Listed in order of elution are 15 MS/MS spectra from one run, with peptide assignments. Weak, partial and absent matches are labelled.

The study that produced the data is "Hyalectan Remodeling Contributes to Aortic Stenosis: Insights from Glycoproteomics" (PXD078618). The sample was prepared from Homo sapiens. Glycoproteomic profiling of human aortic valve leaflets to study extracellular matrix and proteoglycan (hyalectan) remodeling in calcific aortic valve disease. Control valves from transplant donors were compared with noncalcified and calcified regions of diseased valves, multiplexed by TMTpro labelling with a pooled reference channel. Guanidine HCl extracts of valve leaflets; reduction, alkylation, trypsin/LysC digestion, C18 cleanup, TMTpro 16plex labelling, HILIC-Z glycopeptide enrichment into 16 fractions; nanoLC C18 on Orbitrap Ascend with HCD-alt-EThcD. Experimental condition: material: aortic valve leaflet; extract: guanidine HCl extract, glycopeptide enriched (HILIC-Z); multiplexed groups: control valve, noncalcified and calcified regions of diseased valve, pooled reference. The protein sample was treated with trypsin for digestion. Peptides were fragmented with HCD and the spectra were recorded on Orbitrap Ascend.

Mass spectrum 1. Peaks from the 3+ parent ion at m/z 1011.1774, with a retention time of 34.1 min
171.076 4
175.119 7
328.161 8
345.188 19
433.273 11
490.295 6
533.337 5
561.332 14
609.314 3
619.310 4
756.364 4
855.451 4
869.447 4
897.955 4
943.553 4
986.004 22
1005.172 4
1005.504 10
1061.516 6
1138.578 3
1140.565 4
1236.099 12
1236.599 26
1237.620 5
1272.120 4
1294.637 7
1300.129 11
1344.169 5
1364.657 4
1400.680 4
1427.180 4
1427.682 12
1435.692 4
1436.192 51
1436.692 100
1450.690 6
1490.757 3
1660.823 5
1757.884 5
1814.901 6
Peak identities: 175.119 (y1), 345.188 (y3), 756.364 (y8), 1140.565 (y12), 1237.620 (y13), 619.310 (y13^2+), 1294.637 (y14), 1490.757 (y16), 1660.823 (y18), 1757.884 (y19), 1814.901 (y20), 986.004 (y21^2+), 1236.099 (y27^2+), 1300.129 (y29^2+), 433.273 (b1), 490.295 (b2), 561.332 (b3), 1061.516 (b9), 609.314 (b10^2+), 869.447 (b16^2+), 897.955 (b17^2+), 1138.578 (b22^2+), 1344.169 (b27^2+), 328.161 (y3-17), 533.337 (a3), 1005.172 (p-18^3+), 1005.504 (p-17^3+), 171.076 (P(ox)G internal), 1236.599 (y27^2+ M+1)
Candidate: (tmtpro)-QGAP(ox)GASGDRGPP(ox)GPVGPP(ox)GLTGPAGEP(ox)GR, probability 60%

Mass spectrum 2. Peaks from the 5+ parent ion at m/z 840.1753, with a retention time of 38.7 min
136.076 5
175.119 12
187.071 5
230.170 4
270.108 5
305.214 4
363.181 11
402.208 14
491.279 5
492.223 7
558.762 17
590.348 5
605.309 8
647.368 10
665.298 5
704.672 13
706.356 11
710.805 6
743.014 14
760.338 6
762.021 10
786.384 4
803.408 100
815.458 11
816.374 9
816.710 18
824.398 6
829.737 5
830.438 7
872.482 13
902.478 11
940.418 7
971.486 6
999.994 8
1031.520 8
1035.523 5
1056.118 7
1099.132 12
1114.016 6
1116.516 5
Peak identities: 175.119 (y1), 363.181 (y3), 492.223 (y4), 605.309 (y5), 706.356 (y6), 803.408 (y7), 402.208 (y7^2+), 902.478 (y8), 1031.520 (y9), 1116.516 (b7), 558.762 (b7^2+), 710.805 (b10^2+), 760.338 (b11^2+), 704.672 (b13^3+), 1114.016 (b14^2+), 743.014 (b14^3+), 762.021 (b15^3+), 816.374 (b16^3+), 940.418 (b20^3+), 786.384 (y7-17), 187.071 (GE internal), 136.076 (imm. Y), 305.214 (intact tag), 816.710 (b16^3+ M+1)
Candidate: (tmtpro)-GRGEC(cam)HDGSC(cam)VC(cam)K(tmtpro)DGYAGEDC(cam)GEEVPTIEGMR at M+1, probability 99%
PTMs: a TMTpro tag on the N-terminus, carbamidomethylation on C5, carbamidomethylation on C10, carbamidomethylation on C12, a TMTpro tag on K13 and carbamidomethylation on C21
Calculated mass: 4194.8419 Da
Backbone bonds with an ion: 16 of 31

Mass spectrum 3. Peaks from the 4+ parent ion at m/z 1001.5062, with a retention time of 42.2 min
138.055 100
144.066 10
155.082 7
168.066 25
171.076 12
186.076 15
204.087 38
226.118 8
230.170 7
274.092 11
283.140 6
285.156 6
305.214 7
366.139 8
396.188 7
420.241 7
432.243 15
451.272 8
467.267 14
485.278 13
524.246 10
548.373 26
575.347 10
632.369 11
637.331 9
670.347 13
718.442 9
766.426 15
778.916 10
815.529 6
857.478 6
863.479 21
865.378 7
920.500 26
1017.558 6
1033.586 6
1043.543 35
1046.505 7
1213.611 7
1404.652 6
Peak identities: 863.479 (y5), 432.243 (y5^2+), 920.500 (y6), 1033.586 (y7), 778.916 (y13^2+), 575.347 (b3), 632.369 (b4), 857.478 (b6), 1043.543 (b8), 1213.611 (b10), 283.140 (GPQ internal), 396.188 (PP(ox)GQ internal), 524.246 (PP(ox)GQQ internal), 305.214 (intact tag)
Candidate: (tmtpro)-GNVGPQGEP(ox)GPP(ox)GQQGNP(ox)GAQGLP(ox)GPQGAIGP(ox)P(ox)GEK(tmtpro), probability 30%

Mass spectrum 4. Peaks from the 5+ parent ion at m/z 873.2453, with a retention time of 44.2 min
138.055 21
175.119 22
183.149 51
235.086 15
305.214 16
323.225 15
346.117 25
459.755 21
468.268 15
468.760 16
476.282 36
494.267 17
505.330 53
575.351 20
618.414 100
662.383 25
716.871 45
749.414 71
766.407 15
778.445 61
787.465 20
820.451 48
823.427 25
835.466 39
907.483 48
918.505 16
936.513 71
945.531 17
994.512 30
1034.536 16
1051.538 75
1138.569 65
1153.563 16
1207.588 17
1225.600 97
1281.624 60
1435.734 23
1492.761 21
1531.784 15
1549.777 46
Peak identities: 175.119 (y1), 476.282 (y4), 575.351 (y5), 662.383 (y6), 749.414 (y7), 820.451 (y8), 907.483 (y9), 994.512 (y10), 1051.538 (y11), 1138.569 (y12), 1225.600 (y13), 1435.734 (y15), 1492.761 (y16), 1549.777 (y17), 505.330 (b2), 618.414 (b3), 778.445 (b4), 835.466 (b5), 936.513 (b6), 1153.563 (b8), 1281.624 (b9), 1034.536 (b14^2+), 1207.588 (y13-18), 918.505 (b6-18), 346.117 (C(cam)GQ internal), 787.465 (PADK(tmtpro)A internal), 305.214 (intact tag)
Candidate: (tmtpro)-TVLC(cam)GTC(cam)GQPADK(tmtpro)ASASGSGAQVGGPISSGSSASSVTVTR at M+1, probability 95%
PTMs: a TMTpro tag on the N-terminus, carbamidomethylation on C4, carbamidomethylation on C7 and a TMTpro tag on K13
Calculated mass: 4360.1884 Da
Backbone bonds with an ion: 22 of 39

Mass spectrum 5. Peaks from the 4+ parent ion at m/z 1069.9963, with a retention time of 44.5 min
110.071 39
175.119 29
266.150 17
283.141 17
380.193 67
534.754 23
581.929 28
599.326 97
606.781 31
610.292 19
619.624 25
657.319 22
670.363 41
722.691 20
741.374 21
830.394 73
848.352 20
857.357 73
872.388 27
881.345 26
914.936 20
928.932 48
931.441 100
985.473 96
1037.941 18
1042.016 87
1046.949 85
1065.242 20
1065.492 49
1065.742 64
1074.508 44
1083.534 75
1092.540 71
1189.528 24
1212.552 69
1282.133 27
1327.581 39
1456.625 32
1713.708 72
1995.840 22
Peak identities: 175.119 (y1), 599.326 (y6), 670.363 (y7), 830.394 (y8), 931.441 (y9), 534.754 (y10^2+), 1212.552 (y12), 606.781 (y12^2+), 1327.581 (y13), 1456.625 (y14), 1713.708 (y16), 857.357 (y16^2+), 1995.840 (y19), 1046.949 (y20^2+), 741.374 (b4), 1074.508 (b7), 1189.528 (b8), 872.388 (b12^2+), 581.929 (b12^3+), 928.932 (b13^2+), 619.624 (b13^3+), 985.473 (b14^2+), 657.319 (b14^3+), 1042.016 (b15^2+), 1092.540 (b16^2+), 1282.133 (b20^2+), 848.352 (y16-18^2+), 1037.941 (y20-18^2+), 1083.534 (b16-18^2+), 1065.242 (p-18^4+), 1065.492 (p-17^4+), 266.150 (PPA internal), 283.141 (PAN internal), 380.193 (PPAN internal), 110.071 (imm. H), 1065.742 (p-17^4+ M+1)
Candidate: (tmtpro)-SGYEFADDRHTC(cam)ILITPPANPC(cam)EDGSHTC(cam)APAGQAR at M+1, probability 99%
PTMs: a TMTpro tag on the N-terminus, carbamidomethylation on C12, carbamidomethylation on C22 and carbamidomethylation on C29
Calculated mass: 4274.9493 Da
Backbone bonds with an ion: 19 of 35

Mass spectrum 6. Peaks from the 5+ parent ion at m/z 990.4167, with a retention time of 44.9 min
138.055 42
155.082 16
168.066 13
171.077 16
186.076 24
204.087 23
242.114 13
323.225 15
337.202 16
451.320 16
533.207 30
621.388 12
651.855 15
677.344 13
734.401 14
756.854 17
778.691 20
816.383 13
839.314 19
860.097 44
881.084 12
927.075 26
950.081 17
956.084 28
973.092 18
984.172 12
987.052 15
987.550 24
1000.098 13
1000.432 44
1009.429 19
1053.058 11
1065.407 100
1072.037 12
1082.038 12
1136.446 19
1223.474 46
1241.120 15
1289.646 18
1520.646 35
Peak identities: 839.314 (y7), 1065.407 (y9), 533.207 (y9^2+), 1136.446 (y10), 1223.474 (y11), 1520.646 (y14), 337.202 (b3^2+), 756.854 (b9^2+), 778.691 (b16^3+), 816.383 (b17^3+), 927.075 (b20^3+), 956.084 (b21^3+), 1009.429 (b22^3+), 155.082 (PG internal), 242.114 (PGS internal)
Candidate: (tmtpro)-RPDFC(cam)PFQC(cam)PAHSHYELC(cam)GDSC(cam)PGSC(cam)PSLSAPEGC(cam)ESAC(cam)R at M+1, probability 90%
PTMs: a TMTpro tag on the N-terminus, carbamidomethylation on C5, carbamidomethylation on C9, carbamidomethylation on C18, carbamidomethylation on C22, carbamidomethylation on C26, carbamidomethylation on C35 and carbamidomethylation on C39
Calculated mass: 4946.0453 Da
Backbone bonds with an ion: 12 of 39

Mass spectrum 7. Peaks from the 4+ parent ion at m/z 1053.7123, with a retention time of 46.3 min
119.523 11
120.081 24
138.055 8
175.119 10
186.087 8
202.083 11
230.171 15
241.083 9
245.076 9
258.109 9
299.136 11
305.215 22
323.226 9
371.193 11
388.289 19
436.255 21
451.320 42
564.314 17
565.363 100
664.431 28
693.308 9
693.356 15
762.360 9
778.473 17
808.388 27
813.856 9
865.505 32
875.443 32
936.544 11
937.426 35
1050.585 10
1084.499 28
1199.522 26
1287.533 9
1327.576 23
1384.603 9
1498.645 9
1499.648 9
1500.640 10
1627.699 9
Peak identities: 451.320 (y1), 565.363 (y2), 664.431 (y3), 778.473 (y4), 865.505 (y5), 936.544 (y6), 1050.585 (y7), 436.255 (b1), 564.314 (b2), 693.356 (b3), 808.388 (b4), 937.426 (b5), 1084.499 (b6), 1199.522 (b7), 1327.576 (b8), 1384.603 (b9), 1498.645 (b10), 186.087 (QG internal), 202.083 (NS internal), 245.076 (ED internal), 258.109 (QE internal), 120.081 (imm. F), 305.215 (intact tag), 1499.648 (b10 M+1), 1500.640 (b10 M+2)
Candidate: (tmtpro)-MQEDEFDQGNQEQEDNSNAEMEEENASNVNK(tmtpro) at M+1, probability 90%
PTMs: a TMTpro tag on the N-terminus and a TMTpro tag on K31
Calculated mass: 4209.8108 Da
Backbone bonds with an ion: 17 of 30

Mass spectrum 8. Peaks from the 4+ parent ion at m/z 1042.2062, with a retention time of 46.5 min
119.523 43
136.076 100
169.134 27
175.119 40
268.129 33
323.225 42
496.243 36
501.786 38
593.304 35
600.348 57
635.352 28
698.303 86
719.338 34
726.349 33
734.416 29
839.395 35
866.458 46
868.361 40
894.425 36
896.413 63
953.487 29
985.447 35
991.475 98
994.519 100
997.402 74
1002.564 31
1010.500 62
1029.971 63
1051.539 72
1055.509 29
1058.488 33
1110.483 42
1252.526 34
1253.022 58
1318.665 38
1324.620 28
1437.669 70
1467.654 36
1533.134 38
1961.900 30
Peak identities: 175.119 (y1), 698.303 (y5), 894.425 (y7), 991.475 (y8), 496.243 (y8^2+), 1002.564 (b6), 501.786 (b6^2+), 839.395 (b11^2+), 985.447 (b13^2+), 1252.526 (b17^2+), 136.076 (imm. Y), 1253.022 (b17^2+ M+1)
Candidate: (tmtpro)-LRQNADQ(deam)C(cam)C(cam)PEYEC(cam)VC(cam)DPVSC(cam)DLPPVPHC(cam)ER, probability 90%
PTMs: a TMTpro tag on the N-terminus, deamidation on Q7, carbamidomethylation on C8, carbamidomethylation on C9, carbamidomethylation on C14, carbamidomethylation on C16, carbamidomethylation on C21 and carbamidomethylation on C29
Calculated mass: 4164.7851 Da
Backbone bonds with an ion: 8 of 30

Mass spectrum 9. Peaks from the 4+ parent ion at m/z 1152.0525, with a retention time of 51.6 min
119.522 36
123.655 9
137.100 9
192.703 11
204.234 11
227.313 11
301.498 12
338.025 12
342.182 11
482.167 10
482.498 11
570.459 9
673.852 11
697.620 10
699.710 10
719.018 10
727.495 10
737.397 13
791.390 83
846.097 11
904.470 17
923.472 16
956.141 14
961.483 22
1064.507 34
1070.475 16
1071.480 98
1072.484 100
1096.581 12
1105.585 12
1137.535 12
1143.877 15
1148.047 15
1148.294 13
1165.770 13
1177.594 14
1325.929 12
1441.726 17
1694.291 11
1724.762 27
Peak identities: 791.390 (y7), 904.470 (y8), 1064.507 (y9), 1177.594 (y10), 1724.762 (y15), 1070.475 (y19^2+), 1096.581 (b14-17^2+)
Candidate: (tmtpro)-VYDESIQLDHK(tmtpro)GTNPC(cam)SVNN(deam)GDC(cam)SQLC(cam)LPTSETTR, probability 25%; alternatively (tmtpro)-VYDESIQLDHK(tmtpro)GTN(deam)PC(cam)SVNNGDC(cam)SQLC(cam)LPTSETTR, probability 25%

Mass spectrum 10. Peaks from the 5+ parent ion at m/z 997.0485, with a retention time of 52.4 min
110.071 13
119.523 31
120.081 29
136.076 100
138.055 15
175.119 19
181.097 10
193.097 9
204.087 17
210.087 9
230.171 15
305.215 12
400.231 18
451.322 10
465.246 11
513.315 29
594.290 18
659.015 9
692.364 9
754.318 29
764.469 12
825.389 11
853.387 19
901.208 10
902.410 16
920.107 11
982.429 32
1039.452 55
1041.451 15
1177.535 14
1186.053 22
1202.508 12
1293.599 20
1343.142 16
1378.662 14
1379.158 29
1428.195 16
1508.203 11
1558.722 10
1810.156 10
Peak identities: 175.119 (y1), 400.231 (y3), 513.315 (y4), 902.410 (y7), 1186.053 (y19^2+), 465.246 (b1), 594.290 (b2), 754.318 (b3), 853.387 (b4), 982.429 (b5), 1039.452 (b6), 1202.508 (b7), 1293.599 (y11-17), 1177.535 (y19-17^2+), 825.389 (a4), 110.071 (imm. H), 120.081 (imm. F), 136.076 (imm. Y), 305.215 (intact tag)
Candidate: (tmtpro)-C(cam)EC(cam)VEGYQFSDEGTC(cam)VAVVDQRPINYC(cam)ETGLHNC(cam)DIPQR at M+1, probability 55%; alternatively (tmtpro)-C(cam)EC(cam)VEGYQFSDEGTC(cam)VAVVDQ(deam)RPINYC(cam)ETGLHNC(cam)DIPQR, probability 15%; alternatively (tmtpro)-C(cam)EC(cam)VEGYQFSDEGTC(cam)VAVVDQRPIN(deam)YC(cam)ETGLHNC(cam)DIPQR, probability 10%

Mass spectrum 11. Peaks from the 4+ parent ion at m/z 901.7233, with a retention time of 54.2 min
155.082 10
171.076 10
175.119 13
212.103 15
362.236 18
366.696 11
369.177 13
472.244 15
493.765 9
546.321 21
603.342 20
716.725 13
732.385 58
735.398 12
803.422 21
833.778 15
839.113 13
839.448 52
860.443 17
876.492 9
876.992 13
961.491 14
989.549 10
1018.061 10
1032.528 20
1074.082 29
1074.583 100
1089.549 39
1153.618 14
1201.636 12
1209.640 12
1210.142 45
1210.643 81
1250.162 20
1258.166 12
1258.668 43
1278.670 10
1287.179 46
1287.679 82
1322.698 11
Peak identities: 175.119 (y1), 876.492 (y18^2+), 1074.082 (y22^2+), 1209.640 (y25^2+), 1258.166 (y26^2+), 839.113 (y26^3+), 362.236 (b1), 546.321 (b3), 603.342 (b4), 732.385 (b5), 803.422 (b6), 860.443 (b7), 961.491 (b8), 1032.528 (b9), 1089.549 (b10), 1210.643 (y12-17), 155.082 (GP internal), 171.076 (P(ox)G internal), 369.177 (PP(ox)GT internal), 876.992 (y18^2+ M+1)
Candidate: (tmtpro)-GPSGEAGTAGPP(ox)GTP(ox)GPQGLLGAP(ox)GILGLP(ox)GSRGER, probability 35%

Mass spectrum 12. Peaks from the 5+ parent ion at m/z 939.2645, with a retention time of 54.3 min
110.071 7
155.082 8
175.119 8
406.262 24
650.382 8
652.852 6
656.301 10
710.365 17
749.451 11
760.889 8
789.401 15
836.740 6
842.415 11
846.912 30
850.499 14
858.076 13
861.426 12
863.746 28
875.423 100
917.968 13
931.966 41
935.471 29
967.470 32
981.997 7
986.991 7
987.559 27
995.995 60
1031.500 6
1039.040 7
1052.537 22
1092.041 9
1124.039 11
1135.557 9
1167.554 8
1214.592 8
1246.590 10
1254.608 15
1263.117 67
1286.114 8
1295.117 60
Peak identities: 175.119 (y1), 967.470 (y16^2+), 1031.500 (y17^2+), 1124.039 (y19^2+), 1167.554 (y20^2+), 1246.590 (y22^2+), 1295.117 (y23^2+), 863.746 (y23^3+), 406.262 (b1), 650.382 (b3), 749.451 (b4), 850.499 (b5), 987.559 (b6), 652.852 (b9^2+), 710.365 (b10^2+), 760.889 (b11^2+), 789.401 (b12^2+), 846.912 (b13^2+), 875.423 (b14^2+), 931.966 (b15^2+), 995.995 (b16^2+), 1052.537 (b17^2+), 935.471 (y16-64^2+), 1092.041 (y19-64^2+), 1135.557 (y20-64^2+), 1214.592 (y22-64^2+), 1263.117 (y23-64^2+), 1286.114 (y23-18^2+), 986.991 (b16-18^2+), 155.082 (PG internal), 110.071 (imm. H)
Candidate: (tmtpro)-TPFVTHPGYDTGN(deam)GIQLPGTSGQQPSVGQQM(ox)IFEEHGFRR, probability 55%; alternatively (tmtpro)-TPFVTHPGYDTGN(deam)GIQLPGTSGQQP(ox)SVGQQMIFEEHGFRR, probability 40%
Positional isomers that this scan does not fully resolve.

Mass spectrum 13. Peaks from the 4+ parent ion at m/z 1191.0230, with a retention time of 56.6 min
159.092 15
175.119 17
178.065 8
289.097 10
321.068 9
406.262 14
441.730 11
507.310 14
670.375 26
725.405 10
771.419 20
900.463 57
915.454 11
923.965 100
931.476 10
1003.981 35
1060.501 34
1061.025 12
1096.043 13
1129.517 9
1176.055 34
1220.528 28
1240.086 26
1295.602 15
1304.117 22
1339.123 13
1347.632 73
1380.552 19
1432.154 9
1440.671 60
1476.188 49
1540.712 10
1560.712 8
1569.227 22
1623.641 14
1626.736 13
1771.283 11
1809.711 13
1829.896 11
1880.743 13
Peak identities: 175.119 (y1), 931.476 (y8), 923.965 (y16^2+), 1003.981 (y17^2+), 1096.043 (y19^2+), 1176.055 (y20^2+), 1240.086 (y21^2+), 1304.117 (y22^2+), 1347.632 (y23^2+), 1440.671 (y24^2+), 1476.188 (y25^2+), 1540.712 (y26^2+), 1569.227 (y27^2+), 1626.736 (y28^2+), 406.262 (b1), 507.310 (b2), 670.375 (b3), 771.419 (b4), 900.463 (b5), 1060.501 (b6), 1220.528 (b7), 1380.552 (b8), 1623.641 (b10), 1809.711 (b12), 1880.743 (b13), 1829.896 (y16-17), 915.454 (y16-17^2+), 1295.602 (y22-17^2+), 1339.123 (y23-17^2+), 1432.154 (y24-17^2+), 1560.712 (y27-17^2+), 289.097 (C(cam)Q internal), 321.068 (C(cam)C(cam) internal), 159.092 (imm. W)
Candidate: (tmtpro)-TTYTEC(cam)C(cam)C(cam)QDGEAWSQQC(cam)ALC(cam)PPRSSEVYAQLC(cam)NVAR at M+1, probability 99%
PTMs: a TMTpro tag on the N-terminus, carbamidomethylation on C6, carbamidomethylation on C7, carbamidomethylation on C8, carbamidomethylation on C18, carbamidomethylation on C21 and carbamidomethylation on C33
Calculated mass: 4759.0613 Da
Backbone bonds with an ion: 22 of 36

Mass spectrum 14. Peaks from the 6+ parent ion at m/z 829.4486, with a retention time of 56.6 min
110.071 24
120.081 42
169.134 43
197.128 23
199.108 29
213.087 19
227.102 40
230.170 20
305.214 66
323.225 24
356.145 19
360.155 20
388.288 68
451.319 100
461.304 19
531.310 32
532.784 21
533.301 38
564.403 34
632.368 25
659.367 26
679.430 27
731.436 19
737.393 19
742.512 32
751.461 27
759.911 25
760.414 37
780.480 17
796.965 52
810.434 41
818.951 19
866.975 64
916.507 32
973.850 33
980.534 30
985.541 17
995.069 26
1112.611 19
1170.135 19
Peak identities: 532.784 (y9^2+), 759.911 (y13^2+), 810.434 (y14^2+), 866.975 (y15^2+), 916.507 (y16^2+), 1112.611 (y20^2+), 1170.135 (y21^2+), 533.301 (b2), 632.368 (b3), 731.436 (b4), 796.965 (b9^2+), 995.069 (b13^2+), 110.071 (imm. H), 305.214 (intact tag), 760.414 (y13^2+ M+1)
Candidate: (tmtpro)-NNVVSVNK(tmtpro)EPVAEPDIM(ox)ATN(deam)GVVHVITNVLQPPANRPQER, probability 85%
PTMs: a TMTpro tag on the N-terminus, a TMTpro tag on K8, oxidation on M17 and deamidation on N20
Calculated mass: 4970.6533 Da
Backbone bonds with an ion: 12 of 39

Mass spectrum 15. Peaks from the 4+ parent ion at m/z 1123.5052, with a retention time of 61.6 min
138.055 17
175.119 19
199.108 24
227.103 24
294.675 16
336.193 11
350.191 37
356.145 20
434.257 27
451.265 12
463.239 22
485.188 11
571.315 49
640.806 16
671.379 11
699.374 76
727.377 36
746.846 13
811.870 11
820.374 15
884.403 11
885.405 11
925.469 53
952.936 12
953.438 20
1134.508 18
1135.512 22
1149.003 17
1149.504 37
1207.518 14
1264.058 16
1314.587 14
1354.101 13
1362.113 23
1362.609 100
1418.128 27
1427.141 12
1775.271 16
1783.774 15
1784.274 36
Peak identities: 175.119 (y1), 451.265 (y3), 727.377 (y5), 1134.508 (y8), 952.936 (y14^2+), 1149.003 (y17^2+), 1362.113 (y21^2+), 434.257 (b1), 571.315 (b2), 699.374 (b3), 350.191 (b3^2+), 925.469 (b5), 463.239 (b5^2+), 640.806 (b8^2+), 820.374 (b11^2+), 884.403 (b12^2+), 953.438 (y7-18), 746.846 (b10-18^2+), 671.379 (a3), 199.108 (PT internal), 227.103 (PE internal), 356.145 (EPE internal), 485.188 (EPEE internal), 1135.512 (y8 M+1), 1149.504 (y17^2+ M+1), 1362.609 (y21^2+ M+1)
Candidate: (tmtpro)-EHQPEPEEETEQPTLDYNDQIEREDYEDFEYIR at M+1, probability 80%; alternatively (tmtpro)-EHQPEPEEETEQPTLDYN(deam)DQIEREDYEDFEYIR, probability 5%